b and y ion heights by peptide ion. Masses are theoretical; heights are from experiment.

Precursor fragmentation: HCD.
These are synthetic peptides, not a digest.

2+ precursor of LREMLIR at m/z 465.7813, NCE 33
175.12	100	y1
270.19	9	b2
288.20	40	y2
322.18	2	b5^2
399.24	9	b3
401.29	8	y3
409.24	14	y6^2
530.28	28	b4
532.33	24	y4
643.36	86	b5
661.37	73	y5
756.44	28	b6

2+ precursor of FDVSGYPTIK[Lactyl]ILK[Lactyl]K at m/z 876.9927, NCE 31
147.11	13	y1
263.10	59	b2
347.23	19	y2
362.17	19	b3
449.20	7	b4
460.31	16	y3
494.33	1	y7^2
506.22	12	b5
542.85	35	y8^2
573.40	9	y4
624.38	8	y9^2
669.29	30	b6
773.51	20	y5
886.60	8	y6
987.64	6	y7
1084.70	100	y8
1247.76	1	y9
1304.78	11	y10
1391.81	17	y11
1490.88	4	y12
1605.91	1	y13

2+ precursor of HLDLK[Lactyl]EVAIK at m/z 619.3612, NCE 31
147.11	100	y1
251.15	75	b2
260.20	56	y2
331.23	24	y3
340.19	2	b5^2
366.18	12	b3
404.71	26	b6^2
430.30	9	y4
454.25	29	b7^2
479.26	13	b4
559.34	8	y5
679.38	7	b5
808.42	31	b6
907.49	19	b7
978.53	49	b8
987.57	52	y8
1091.61	12	b9
1100.66	22	y9

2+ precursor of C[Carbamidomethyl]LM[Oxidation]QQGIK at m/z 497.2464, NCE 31
147.11	76	y1
260.20	8	y2
274.12	1	b2
287.17	1	y5^2
317.22	30	y3
360.69	9	y6^2
417.23	9	y7^2
445.28	20	y4
573.34	27	y5
677.27	1	b5
720.37	100	y6
734.30	2	b6
833.45	13	y7

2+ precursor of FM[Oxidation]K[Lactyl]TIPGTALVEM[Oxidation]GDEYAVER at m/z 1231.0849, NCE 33
175.12	43	y1
295.11	39	b2
304.16	17	y2
495.23	75	b3
596.27	62	b4
637.33	14	y5
766.37	47	y6
938.42	24	y8
1426.65	15	y12
1752.81	100	y16

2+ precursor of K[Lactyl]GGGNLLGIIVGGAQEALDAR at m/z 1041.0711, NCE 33
175.12	11	y1
246.16	1	y2
258.14	3	b2
315.17	1	b3
361.18	2	y3
486.23	100	b5
498.30	2	b10^2
599.31	1	b6
769.42	5	b8
802.41	1	y7
918.50	2	b19^2
1369.74	7	y14
1595.91	5	y16

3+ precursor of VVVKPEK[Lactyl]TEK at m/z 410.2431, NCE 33
147.11	6	y1
199.14	8	b2
276.16	2	y2
289.16	1	y4^2
377.20	5	y3
402.21	16	y6^2
466.26	14	y7^2
515.79	1	y8^2
565.33	1	y9^2
577.32	13	y4
706.36	8	y5
803.41	100	y6
931.51	12	y7
1030.58	1	y8

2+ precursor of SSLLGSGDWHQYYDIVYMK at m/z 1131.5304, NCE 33
147.11	67	y1
175.07	8	b2
278.15	88	y2
288.16	59	b3
401.24	9	b4
441.22	100	y3
540.29	38	y4
653.37	14	y5
680.32	9	y10^2
768.40	10	y6
805.35	14	b14^2
903.42	11	b9
931.46	9	y7
1040.48	25	b10
1094.52	17	y8
1168.54	34	b11
1222.58	16	y9
1331.60	18	b12
1359.64	17	y10
1494.66	9	b13
1545.72	14	y11
1609.69	39	b14
1821.84	10	b16
1861.82	10	y15

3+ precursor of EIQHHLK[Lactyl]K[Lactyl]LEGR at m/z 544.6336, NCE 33
175.12	15	y1
232.14	62	y2
237.64	3	y4^2
243.13	26	b2
337.70	3	y5^2
361.18	51	y3
371.19	4	b3
379.70	2	b6^2
437.75	15	y6^2
474.27	93	y4
479.76	3	b7^2
494.30	9	y7^2
508.25	5	b4
562.82	68	y8^2
579.82	10	b8^2
631.35	72	y9^2
636.36	5	b9^2
645.31	13	b5
674.38	100	y5
695.38	16	y10^2
751.93	6	y11^2
758.39	17	b6
874.50	86	y6
958.51	14	b7
987.58	52	y7
1124.64	39	y8

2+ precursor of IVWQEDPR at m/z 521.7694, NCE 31
175.12	19	y1
213.16	10	b2
272.17	100	y2
387.20	1	y3
399.24	2	b3
415.69	2	y6^2
465.23	1	y7^2
516.24	5	y4
644.30	13	y5
656.34	1	b5
771.37	1	b6
830.38	28	y6
929.45	7	y7

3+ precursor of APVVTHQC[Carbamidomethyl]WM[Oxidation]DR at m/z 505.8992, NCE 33
169.10	47	b2
175.12	100	y1
268.17	10	b3
290.15	7	y2
303.17	5	b6^2
437.18	10	y3
623.26	28	y4